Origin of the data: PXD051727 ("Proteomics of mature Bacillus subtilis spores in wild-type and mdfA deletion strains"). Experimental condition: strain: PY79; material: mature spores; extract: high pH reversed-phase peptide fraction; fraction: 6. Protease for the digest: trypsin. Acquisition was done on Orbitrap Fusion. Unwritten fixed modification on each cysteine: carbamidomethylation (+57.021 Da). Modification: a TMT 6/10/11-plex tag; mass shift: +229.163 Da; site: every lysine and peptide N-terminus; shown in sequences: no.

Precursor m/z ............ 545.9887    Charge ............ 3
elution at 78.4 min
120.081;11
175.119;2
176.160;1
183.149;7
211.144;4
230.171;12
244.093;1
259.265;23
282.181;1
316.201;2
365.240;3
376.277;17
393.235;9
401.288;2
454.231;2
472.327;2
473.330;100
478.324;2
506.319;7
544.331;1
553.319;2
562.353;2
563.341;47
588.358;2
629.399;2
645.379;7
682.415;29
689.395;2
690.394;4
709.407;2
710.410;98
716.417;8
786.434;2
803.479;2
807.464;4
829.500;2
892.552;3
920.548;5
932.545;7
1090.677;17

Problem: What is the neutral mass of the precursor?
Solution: It comes to 1634.944 Da, via (m/z − 1.00728) × 3.

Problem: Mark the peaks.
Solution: 376.277 is y1, 473.330 is y2, 588.358 is y3, 645.379 is y4, 716.417 is y5, 829.500 is y6, 393.235 is b1, 506.319 is b2, 563.341 is b3, 710.410 is b4, 807.464 is b5, 920.548 is b6, 365.240 is a1, 478.324 is a2, 682.415 is a4, 892.552 is a6, 183.149 is int PL-CO, 211.144 is int PL, 244.093 is int AGD, 282.181 is int PLA, 454.231 is int PLAGD, 120.081 is F immonium, 230.171 is whole tag

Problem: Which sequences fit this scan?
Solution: YIGFPLAGDPK (secure)

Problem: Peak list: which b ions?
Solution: b1, b2, b3, b4, b5 and b6.

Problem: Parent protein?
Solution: Uncharacterized RNA pseudouridine synthase YlyB (ylyB, Q45480), residues 242 to 252.